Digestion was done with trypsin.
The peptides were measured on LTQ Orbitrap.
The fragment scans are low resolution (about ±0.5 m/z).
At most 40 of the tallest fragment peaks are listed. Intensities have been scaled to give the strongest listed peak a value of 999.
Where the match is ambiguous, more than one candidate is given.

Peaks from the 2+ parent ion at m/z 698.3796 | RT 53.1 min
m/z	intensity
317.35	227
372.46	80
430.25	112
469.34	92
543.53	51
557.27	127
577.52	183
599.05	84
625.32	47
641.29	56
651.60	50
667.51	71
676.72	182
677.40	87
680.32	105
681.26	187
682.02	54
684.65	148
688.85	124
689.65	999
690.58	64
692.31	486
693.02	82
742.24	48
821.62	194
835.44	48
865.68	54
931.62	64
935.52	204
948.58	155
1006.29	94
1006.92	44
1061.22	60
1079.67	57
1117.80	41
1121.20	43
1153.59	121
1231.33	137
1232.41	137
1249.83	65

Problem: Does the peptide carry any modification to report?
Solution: Modifications to report: none.

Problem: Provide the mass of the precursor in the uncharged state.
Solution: 1394.745 Da, calculated as (m/z − 1.00728) × 2.

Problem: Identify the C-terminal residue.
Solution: That is lysine (K).

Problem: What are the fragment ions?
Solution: y_3 317.35; y_4 430.25; y_5 543.53; y_7 821.62; y_8 935.52; y_9 1006.29; y_10 1153.59; y_10²⁺ 577.52; b_9 1079.67; b_5-H2O 557.27; b_7-H2O 835.44; b_8-H2O 948.58; p-H2O²⁺ 689.65

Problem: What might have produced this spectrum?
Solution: ELFANDYILGLK
Probability correct: 0.99